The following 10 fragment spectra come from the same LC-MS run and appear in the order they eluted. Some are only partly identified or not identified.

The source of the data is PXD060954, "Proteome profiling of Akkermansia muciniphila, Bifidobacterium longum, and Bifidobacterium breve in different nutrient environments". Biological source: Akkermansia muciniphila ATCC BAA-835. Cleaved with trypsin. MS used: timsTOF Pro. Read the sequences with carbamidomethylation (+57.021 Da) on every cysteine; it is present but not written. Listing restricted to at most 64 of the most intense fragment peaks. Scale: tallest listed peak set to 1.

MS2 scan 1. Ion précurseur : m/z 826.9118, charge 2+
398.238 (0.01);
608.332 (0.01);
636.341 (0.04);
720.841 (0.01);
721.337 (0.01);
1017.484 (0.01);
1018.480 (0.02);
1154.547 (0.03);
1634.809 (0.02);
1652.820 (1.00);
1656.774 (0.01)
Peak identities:
1017.484	y11+
1154.547	y12+ +H
720.841	y15++ +NAT
398.238	b4+
636.341	b6+ +TH
1652.820	parent+
721.337	y15++ isotope
Best candidate: LVNATHPGESEASGGVK
Confidence in the match: 90%
Mods: none
Intensity explained: 95%

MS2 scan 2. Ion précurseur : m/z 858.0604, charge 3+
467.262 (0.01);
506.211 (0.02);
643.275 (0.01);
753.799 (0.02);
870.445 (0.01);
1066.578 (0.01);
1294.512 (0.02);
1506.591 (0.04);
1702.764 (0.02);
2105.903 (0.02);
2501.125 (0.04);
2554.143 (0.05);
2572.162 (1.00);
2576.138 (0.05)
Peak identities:
506.211	y4+
643.275	y5+ +H
1294.512	y11+
1506.591	y13+ +PD
753.799	y13++
2105.903	y19+
2501.125	y23+
467.262	b5+
870.445	b9+
1066.578	b11+ +PV
2572.162	parent+
Best candidate: APGLQSGMKPVPDSGEQSYHGCNR
Confidence in the match: 90%
Mods: only the fixed ones
Intensity explained: 91%

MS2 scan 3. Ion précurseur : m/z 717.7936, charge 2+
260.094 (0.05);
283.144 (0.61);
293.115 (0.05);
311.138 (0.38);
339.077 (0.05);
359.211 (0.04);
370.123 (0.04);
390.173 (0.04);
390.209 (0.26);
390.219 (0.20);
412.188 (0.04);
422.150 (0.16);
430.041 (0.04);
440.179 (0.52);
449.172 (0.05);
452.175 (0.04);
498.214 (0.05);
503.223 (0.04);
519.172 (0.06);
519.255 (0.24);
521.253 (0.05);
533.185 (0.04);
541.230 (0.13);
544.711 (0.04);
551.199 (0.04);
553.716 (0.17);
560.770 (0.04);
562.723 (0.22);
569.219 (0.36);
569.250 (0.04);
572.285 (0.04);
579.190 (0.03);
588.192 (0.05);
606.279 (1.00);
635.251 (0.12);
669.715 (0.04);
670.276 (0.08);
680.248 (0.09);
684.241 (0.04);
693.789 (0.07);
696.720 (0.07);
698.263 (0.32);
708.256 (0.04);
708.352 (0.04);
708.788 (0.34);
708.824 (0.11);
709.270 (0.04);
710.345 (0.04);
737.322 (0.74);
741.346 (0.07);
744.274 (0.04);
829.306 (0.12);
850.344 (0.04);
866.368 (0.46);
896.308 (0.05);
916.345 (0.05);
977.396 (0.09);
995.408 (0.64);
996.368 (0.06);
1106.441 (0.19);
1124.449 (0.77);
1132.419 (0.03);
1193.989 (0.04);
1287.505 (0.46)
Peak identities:
390.209	y3+ +SQR
519.255	y4+ +E
606.279	y5+ +S
737.322	y6+ +M
866.368	y7+ +E
995.408	y8+ +E
498.214	y8++
1124.449	y9+ +E
562.723	y9++
1287.505	y10+ +Y
311.138	b2+ +FY
440.179	b3+ +E
569.219	b4+ +E
698.263	b5+ +E
829.306	b6+ +M
916.345	b7+ +S
1132.419	b9+ +ES
977.396	y8-H2O+
1106.441	y9-H2O+
553.716	y9-H2O++
635.251	y10-H2O++
680.248	b5-H2O+
283.144	a2+
412.188	a3+
541.230	a4+
708.788	parent-H2O++
709.270	parent-NH3++
293.115	internal YE
519.172	internal EEEM
551.199	internal YEEE
Best candidate: FYEEEMSESQR
Confidence in the match: 99%
Mods: none
Intensity explained: 82%

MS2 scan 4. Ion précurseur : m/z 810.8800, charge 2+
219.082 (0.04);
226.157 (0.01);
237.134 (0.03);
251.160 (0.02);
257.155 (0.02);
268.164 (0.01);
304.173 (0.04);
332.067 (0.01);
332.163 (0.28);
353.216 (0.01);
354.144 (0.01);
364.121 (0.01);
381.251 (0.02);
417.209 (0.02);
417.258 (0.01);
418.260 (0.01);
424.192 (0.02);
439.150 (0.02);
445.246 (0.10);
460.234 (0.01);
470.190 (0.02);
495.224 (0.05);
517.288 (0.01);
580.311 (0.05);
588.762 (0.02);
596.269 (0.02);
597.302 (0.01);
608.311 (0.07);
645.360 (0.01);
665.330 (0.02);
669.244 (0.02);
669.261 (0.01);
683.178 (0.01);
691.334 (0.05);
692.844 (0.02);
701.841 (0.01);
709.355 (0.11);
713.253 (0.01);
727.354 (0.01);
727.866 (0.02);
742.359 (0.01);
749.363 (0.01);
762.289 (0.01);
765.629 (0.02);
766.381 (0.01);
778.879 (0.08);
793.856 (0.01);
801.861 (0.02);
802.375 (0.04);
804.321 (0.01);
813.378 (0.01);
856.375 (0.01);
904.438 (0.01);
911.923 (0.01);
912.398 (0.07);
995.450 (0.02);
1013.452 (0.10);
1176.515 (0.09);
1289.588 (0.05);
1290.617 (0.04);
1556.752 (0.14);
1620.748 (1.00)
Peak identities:
460.234	y4+
597.302	y5+ +H
912.398	y8+ +GEE
1013.452	y9+ +T
1176.515	y10+ +Y
588.762	y10++
1289.588	y11+ +L
701.841	y12++ +I
219.082	b2+ +M(ox)A
332.163	b3+ +I
445.246	b4+ +L
608.311	b5+ +Y
709.355	b6+ +T
766.381	b7+ +G
995.450	y9-H2O+
692.844	y12-H2O++
268.164	b3-CH4SO+
381.251	b4-CH4SO+
645.360	b6-CH4SO+
304.173	a3+
580.311	a5+
778.879	parent-CH4SO++
802.375	parent-NH3++
1620.748	parent+
Best candidate: M(ox)AILYTGEEHDTPK
Confidence in the match: 99%
Mods: oxidation on M1
Intensity explained: 74%

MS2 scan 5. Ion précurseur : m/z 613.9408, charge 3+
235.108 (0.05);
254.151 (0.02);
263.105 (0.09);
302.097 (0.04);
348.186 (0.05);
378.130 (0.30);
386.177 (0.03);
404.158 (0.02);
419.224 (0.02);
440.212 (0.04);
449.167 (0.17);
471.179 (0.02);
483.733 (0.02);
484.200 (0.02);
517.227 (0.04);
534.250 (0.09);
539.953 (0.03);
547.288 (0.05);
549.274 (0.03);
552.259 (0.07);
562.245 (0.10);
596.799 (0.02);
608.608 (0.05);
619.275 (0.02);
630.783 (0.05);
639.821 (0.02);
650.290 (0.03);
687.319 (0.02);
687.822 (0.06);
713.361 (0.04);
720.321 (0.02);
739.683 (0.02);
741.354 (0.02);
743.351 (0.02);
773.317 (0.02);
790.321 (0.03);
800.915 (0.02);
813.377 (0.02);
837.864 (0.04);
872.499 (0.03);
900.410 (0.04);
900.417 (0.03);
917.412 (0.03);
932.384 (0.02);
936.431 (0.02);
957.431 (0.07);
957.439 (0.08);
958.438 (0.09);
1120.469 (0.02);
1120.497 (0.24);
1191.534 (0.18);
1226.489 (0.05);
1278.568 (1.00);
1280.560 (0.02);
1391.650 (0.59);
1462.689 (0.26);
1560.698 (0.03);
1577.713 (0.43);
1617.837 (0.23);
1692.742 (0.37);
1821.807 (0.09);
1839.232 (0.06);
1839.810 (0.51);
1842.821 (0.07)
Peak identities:
348.186	y3+ +SNK
419.224	y4+ +A
547.288	y6+ +GA
813.377	y8+ +HE
900.417	y9+ +S
957.439	y10+ +G
1120.497	y11+ +Y
1191.534	y12+ +A
1278.568	y13+ +S
1391.650	y14+ +L
1462.689	y15+ +A
1577.713	y16+ +D
1692.742	y17+ +D
263.105	b2+ +FD
378.130	b3+ +D
449.167	b4+ +A
562.245	b5+ +L
720.321	b7+ +SA
630.783	y13-H2O++
687.319	y14-H2O++
687.822	y14-NH3++
1560.698	y16-NH3+
837.864	y17-H2O++
235.108	a2+
534.250	a5+
1839.810	parent+
302.097	internal DDA
958.438	y10+ isotope
Best candidate: FDDALSAYGSHEGAASNK
Confidence in the match: 99%
Mods: none
Intensity explained: 78%

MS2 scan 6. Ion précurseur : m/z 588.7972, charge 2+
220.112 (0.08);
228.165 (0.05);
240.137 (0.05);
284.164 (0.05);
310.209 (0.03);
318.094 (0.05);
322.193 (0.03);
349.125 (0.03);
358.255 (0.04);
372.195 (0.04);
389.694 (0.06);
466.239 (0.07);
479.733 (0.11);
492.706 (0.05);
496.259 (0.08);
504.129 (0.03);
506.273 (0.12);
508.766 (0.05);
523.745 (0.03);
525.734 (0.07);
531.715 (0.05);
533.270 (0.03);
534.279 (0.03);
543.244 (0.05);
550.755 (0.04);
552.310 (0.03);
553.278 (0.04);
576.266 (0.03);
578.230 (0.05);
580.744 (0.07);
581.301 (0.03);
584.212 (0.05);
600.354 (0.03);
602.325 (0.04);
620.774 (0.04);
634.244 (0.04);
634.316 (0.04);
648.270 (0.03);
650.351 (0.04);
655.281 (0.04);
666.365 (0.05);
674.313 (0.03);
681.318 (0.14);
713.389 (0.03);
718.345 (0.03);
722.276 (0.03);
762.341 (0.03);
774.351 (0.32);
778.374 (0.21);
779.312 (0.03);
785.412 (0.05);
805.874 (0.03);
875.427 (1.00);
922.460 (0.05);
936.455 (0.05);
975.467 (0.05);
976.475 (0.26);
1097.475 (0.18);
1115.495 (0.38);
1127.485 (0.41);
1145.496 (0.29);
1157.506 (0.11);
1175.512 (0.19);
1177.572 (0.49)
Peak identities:
322.193	y2+ +FR
681.318	y5+ +TEE
778.374	y6+ +P
389.694	y6++
875.427	y7+ +P
976.475	y8+ +T
479.733	y8-H2O++
523.745	y9-NH3++
284.164	b3-H2O+
Best candidate: LSTPPTEEFR
Confidence in the match: 99%
Mods: none
Intensity explained: 30%

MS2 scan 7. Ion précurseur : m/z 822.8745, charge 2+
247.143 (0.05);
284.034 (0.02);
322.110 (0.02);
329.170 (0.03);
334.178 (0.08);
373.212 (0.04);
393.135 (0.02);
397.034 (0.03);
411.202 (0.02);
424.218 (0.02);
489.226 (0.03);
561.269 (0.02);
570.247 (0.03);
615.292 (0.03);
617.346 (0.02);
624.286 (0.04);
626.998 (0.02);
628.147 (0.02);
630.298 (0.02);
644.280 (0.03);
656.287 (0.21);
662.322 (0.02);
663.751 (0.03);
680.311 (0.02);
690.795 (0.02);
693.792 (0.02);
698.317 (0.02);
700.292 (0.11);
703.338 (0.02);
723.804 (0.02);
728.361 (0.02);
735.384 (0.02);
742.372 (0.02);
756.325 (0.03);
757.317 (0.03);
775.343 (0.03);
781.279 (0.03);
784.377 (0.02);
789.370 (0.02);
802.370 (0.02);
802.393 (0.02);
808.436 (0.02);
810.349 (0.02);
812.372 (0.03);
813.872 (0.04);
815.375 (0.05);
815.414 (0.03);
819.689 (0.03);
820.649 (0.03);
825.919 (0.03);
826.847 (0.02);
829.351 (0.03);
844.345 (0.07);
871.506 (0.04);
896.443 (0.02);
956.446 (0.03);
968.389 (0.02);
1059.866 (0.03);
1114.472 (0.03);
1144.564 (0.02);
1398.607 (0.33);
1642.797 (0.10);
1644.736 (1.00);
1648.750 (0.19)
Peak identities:
756.325	y6+
956.446	y8+ +LS
656.287	y11++ +PEE
1398.607	y12+ +S
247.143	b2+ +FV
334.178	b3+ +S
802.393	b7+
690.795	y12-H2O++
784.377	b7-H2O+
813.872	parent-H2O++
1644.736	parent+
Best candidate: FVSPEELSGEM(ox)FEK
Confidence in the match: 90%
Mods: oxidation on M11
Intensity explained: 52%

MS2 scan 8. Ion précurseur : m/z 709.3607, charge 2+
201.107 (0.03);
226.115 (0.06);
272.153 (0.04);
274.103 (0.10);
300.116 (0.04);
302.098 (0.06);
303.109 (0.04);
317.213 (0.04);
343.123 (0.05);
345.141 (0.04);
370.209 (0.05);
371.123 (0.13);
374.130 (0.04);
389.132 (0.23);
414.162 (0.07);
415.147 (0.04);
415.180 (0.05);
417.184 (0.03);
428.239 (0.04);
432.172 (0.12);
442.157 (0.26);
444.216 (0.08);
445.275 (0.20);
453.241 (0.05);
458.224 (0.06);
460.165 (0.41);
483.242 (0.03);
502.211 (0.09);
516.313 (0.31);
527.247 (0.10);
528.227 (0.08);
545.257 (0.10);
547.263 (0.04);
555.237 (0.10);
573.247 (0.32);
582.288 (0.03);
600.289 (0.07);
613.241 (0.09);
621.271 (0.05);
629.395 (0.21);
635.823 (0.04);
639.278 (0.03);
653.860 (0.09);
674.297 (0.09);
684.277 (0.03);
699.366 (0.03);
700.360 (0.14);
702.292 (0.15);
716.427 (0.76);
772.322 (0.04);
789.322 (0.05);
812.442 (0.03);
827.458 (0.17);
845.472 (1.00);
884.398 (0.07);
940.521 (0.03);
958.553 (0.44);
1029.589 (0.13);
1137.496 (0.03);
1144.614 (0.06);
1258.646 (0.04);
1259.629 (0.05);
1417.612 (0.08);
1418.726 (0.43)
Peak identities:
516.313	y4+
716.427	y6+ +VT
845.472	y7+ +E
958.553	y8+ +I
1259.629	y11+ +GED
345.141	b4+
460.165	b5+ +D
573.247	b6+ +I
702.292	b7+ +E
827.458	y7-H2O+
442.157	b5-H2O+
555.237	b6-H2O+
684.277	b7-H2O+
884.398	b9-H2O+
432.172	a5+
545.257	a6+
674.297	a7+
700.360	parent-H2O++
302.098	internal GED
415.180	internal GEDI
Best candidate: GTGEDIEVTLVER
Confidence in the match: 75%

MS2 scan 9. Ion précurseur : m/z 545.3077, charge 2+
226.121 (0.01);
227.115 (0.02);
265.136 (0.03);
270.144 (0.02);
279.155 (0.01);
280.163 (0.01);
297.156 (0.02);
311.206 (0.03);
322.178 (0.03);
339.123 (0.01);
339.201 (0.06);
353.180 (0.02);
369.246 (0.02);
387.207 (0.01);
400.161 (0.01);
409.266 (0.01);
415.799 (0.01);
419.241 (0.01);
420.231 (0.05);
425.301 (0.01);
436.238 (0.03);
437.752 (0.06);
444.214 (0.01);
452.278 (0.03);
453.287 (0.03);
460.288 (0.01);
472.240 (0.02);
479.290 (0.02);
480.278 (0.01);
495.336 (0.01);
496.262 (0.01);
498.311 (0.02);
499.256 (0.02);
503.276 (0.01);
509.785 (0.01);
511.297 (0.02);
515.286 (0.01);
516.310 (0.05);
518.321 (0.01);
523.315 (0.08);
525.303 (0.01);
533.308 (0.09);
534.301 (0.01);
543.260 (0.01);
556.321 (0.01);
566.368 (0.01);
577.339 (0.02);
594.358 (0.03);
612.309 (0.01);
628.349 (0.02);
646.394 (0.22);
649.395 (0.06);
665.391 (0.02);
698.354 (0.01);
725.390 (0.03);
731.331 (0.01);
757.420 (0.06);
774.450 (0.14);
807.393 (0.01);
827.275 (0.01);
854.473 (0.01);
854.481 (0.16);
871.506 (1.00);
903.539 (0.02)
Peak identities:
420.231	y4+
533.308	y5+ +I
646.394	y6+ +I
774.450	y7+ +Q
871.506	y8+ +P
509.785	y9++ +F
757.420	y7-NH3+
854.481	y8-NH3+
339.201	internal PQI
369.246	internal IIAA
387.207	internal IAAM
594.358	internal PQIIAA
Best candidate: AFPQIIAAMK
Confidence in the match: 99%
Mods: none
Intensity explained: 65%

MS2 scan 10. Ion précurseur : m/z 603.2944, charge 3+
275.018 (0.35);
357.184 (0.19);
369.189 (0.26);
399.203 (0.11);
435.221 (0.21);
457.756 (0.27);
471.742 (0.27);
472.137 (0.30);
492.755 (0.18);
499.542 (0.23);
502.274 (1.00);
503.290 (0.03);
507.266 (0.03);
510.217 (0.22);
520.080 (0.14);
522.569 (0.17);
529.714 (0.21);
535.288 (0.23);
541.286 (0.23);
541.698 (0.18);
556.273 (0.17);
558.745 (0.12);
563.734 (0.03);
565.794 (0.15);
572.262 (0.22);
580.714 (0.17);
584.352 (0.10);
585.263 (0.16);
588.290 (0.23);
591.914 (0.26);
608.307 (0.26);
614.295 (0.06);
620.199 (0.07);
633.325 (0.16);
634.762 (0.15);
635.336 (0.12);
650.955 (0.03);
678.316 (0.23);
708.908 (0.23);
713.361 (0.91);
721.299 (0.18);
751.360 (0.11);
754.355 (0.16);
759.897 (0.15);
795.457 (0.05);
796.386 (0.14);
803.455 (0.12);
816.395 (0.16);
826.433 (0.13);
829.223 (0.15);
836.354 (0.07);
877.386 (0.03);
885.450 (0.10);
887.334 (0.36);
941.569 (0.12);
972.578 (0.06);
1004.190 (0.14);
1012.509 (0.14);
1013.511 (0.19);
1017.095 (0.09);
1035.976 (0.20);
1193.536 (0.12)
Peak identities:
502.274	y4+
633.325	y5+ +M
796.386	y6+ +Y
614.295	b5+
713.361	b6+ +V
357.184	b6++
826.433	b7+ +L
1012.509	b9+ +DA
588.290	b10++ +Y
Best candidate: KPDLCVLDAYMPMVR
Confidence in the match: 90%
Mods: only the fixed ones
Intensity explained: 26%